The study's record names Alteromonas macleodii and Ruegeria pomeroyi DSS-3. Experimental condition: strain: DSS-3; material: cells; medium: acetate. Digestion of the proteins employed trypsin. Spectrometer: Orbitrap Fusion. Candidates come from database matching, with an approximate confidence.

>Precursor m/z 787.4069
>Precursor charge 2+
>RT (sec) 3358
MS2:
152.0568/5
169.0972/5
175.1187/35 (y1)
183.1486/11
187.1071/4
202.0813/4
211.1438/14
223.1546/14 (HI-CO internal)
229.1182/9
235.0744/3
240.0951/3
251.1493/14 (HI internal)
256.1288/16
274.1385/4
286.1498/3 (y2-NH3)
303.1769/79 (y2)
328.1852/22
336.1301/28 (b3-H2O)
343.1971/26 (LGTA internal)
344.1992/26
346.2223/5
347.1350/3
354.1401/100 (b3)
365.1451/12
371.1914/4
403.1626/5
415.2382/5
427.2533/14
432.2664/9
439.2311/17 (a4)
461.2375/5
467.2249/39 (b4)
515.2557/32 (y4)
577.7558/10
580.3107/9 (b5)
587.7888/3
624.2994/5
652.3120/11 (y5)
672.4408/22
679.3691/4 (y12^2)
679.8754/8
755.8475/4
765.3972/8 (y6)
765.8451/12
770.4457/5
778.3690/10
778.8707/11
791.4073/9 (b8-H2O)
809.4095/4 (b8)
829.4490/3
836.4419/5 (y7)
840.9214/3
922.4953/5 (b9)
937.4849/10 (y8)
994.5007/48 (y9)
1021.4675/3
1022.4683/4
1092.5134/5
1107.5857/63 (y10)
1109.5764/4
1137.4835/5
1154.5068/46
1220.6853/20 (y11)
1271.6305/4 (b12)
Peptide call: SEHILGTALHPDQR (0.99)
Mods: none | Molecular formula: C67H108N22O22 | Monoisotopic mass: 1572.8009 Da | Error: -1.0 ppm | Share of listed intensity explained: 63% | Backbone bonds with an ion: 11 of 13 | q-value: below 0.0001 | Protein match: NDP-polyphosphate phosphotransferase 2 (ppk2, Q5LU04) | Location: 327-340 | Organism: Ruegeria pomeroyi
Probably mixed in: VSSM(+15.99)PGNDFYANEK, 2+, precursor 787.84. Ions: b2 187.1071, b3 274.1385, y4 461.2375, y5 624.2994, y10 1154.5068